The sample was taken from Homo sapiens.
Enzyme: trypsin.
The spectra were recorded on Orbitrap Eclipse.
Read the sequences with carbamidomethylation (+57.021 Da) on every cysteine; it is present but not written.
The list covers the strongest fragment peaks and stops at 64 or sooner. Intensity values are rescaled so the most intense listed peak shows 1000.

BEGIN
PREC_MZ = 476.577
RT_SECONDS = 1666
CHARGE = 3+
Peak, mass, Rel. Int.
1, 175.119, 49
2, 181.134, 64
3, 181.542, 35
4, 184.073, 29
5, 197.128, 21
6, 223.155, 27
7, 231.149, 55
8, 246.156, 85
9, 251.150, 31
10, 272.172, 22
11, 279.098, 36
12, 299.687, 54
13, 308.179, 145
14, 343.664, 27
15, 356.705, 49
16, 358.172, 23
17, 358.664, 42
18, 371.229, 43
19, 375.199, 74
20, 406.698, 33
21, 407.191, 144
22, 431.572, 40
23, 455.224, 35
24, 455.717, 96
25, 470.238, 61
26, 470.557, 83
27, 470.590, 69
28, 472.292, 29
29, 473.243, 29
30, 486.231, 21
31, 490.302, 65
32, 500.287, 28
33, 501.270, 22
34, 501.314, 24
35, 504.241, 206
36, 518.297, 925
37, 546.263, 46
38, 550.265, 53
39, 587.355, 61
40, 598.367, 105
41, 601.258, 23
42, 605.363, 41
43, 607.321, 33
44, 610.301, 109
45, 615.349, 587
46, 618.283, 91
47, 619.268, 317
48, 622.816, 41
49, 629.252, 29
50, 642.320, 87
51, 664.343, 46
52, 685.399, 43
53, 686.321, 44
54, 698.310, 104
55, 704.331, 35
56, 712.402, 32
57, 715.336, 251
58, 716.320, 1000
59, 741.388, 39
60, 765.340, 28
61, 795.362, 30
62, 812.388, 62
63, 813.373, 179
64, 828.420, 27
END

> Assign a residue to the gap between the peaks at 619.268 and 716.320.
The spacing comes out at 97.052. That corresponds to proline (P), residue mass 97.053.

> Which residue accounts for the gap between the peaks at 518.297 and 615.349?
The peaks are 97.052 apart, matching proline (P) with residue mass 97.053.

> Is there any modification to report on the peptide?
Yes. The peptide carries the following: deamidation on N8.

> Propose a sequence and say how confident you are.
KIEFPPPN[+0.9840]EEAR
Match confidence: 0.98

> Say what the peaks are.
175.119: y1 | 246.156: y2 | 308.179: b5^2 | 356.705: b6^2 | 358.172: y3-NH3 | 358.664: y6^2 | 371.229: b3 | 375.199: y3 | 407.191: y7^2 | 455.717: y8^2 | 486.231: y4-H2O | 490.302: a4 | 500.287: b4-H2O | 501.270: b4-NH3 | 504.241: y4 | 518.297: b4 | 587.355: a5 | 601.258: y5-H2O | 615.349: b5 | 619.268: y5 | 698.310: y6-H2O | 712.402: b6 | 716.320: y6 | 795.362: y7-H2O | 813.373: y7

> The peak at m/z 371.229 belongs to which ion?
m/z 371.229 is labelled b3, which refers to the first 3 residues (KIE), charge 1+.

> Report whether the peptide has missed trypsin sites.
1 missed, following K1.

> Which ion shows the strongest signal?
m/z 716.320 is identified as y6, representing the last 6 residues (PNEEAR), charge 1+.

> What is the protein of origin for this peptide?
26S proteasome regulatory subunit 8 (PSMC5, P62195), residues 314 to 325.